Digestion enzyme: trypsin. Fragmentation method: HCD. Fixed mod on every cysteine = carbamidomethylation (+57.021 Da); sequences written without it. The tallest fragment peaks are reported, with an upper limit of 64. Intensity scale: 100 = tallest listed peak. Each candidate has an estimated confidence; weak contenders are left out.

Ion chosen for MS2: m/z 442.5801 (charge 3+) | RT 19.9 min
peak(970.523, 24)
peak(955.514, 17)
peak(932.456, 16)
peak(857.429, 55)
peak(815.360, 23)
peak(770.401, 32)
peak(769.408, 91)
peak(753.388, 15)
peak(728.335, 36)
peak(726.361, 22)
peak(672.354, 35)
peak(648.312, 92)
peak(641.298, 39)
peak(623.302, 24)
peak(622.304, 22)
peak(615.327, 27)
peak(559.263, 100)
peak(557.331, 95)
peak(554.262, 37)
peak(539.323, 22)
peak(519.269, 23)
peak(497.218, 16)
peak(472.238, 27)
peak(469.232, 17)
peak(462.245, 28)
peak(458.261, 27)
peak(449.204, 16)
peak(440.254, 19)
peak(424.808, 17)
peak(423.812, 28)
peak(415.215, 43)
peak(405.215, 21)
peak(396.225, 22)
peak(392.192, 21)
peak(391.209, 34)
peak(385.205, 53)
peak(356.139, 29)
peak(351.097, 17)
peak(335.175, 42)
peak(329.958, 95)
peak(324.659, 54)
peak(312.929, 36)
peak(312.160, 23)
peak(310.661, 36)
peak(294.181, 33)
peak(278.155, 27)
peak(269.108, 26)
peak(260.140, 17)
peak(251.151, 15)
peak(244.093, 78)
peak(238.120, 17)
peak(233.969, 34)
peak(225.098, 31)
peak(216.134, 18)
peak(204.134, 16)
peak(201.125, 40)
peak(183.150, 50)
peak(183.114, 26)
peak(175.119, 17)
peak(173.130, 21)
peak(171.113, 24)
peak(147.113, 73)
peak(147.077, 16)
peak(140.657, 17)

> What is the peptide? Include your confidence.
{"KLESVPISHMGK": "99%"}

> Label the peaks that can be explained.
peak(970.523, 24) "unknown"
peak(955.514, 17) "y9"
peak(932.456, 16) "unknown"
peak(857.429, 55) "unknown"
peak(815.360, 23) "unknown"
peak(770.401, 32) "unknown"
peak(769.408, 91) "y7"
peak(753.388, 15) "unknown"
peak(728.335, 36) "unknown"
peak(726.361, 22) "unknown"
peak(672.354, 35) "y6"
peak(648.312, 92) "unknown"
peak(641.298, 39) "unknown"
peak(623.302, 24) "int PISHMG"
peak(622.304, 22) "unknown"
peak(615.327, 27) "unknown"
peak(559.263, 100) "y5"
peak(557.331, 95) "b5"
peak(554.262, 37) "unknown"
peak(539.323, 22) "b5-H2O"
peak(519.269, 23) "unknown"
peak(497.218, 16) "unknown"
peak(472.238, 27) "y4"
peak(469.232, 17) "unknown"
peak(462.245, 28) "unknown"
peak(458.261, 27) "b4"
peak(449.204, 16) "unknown"
peak(440.254, 19) "b4-H2O"
peak(424.808, 17) "unknown"
peak(423.812, 28) "unknown"
peak(415.215, 43) "unknown"
peak(405.215, 21) "unknown"
peak(396.225, 22) "unknown"
peak(392.192, 21) "unknown"
peak(391.209, 34) "unknown"
peak(385.205, 53) "y7 2+"
peak(356.139, 29) "int SHM"
peak(351.097, 17) "unknown"
peak(335.175, 42) "y3"
peak(329.958, 95) "unknown"
peak(324.659, 54) "unknown"
peak(312.929, 36) "unknown"
peak(312.160, 23) "unknown"
peak(310.661, 36) "unknown"
peak(294.181, 33) "unknown"
peak(278.155, 27) "unknown"
peak(269.108, 26) "unknown"
peak(260.140, 17) "unknown"
peak(251.151, 15) "unknown"
peak(244.093, 78) "unknown"
peak(238.120, 17) "unknown"
peak(233.969, 34) "unknown"
peak(225.098, 31) "unknown"
peak(216.134, 18) "unknown"
peak(204.134, 16) "y2"
peak(201.125, 40) "unknown"
peak(183.150, 50) "unknown"
peak(183.114, 26) "unknown"
peak(175.119, 17) "unknown"
peak(173.130, 21) "unknown"
peak(171.113, 24) "unknown"
peak(147.113, 73) "y1"
peak(147.077, 16) "unknown"
peak(140.657, 17) "unknown"
Looks chimeric with: SKPTVSSSMEFK [z=3] - b2 = 216.134, y2 = 294.181, y4 = 554.262, y5 = 641.298, y6 = 728.335, y7 = 815.360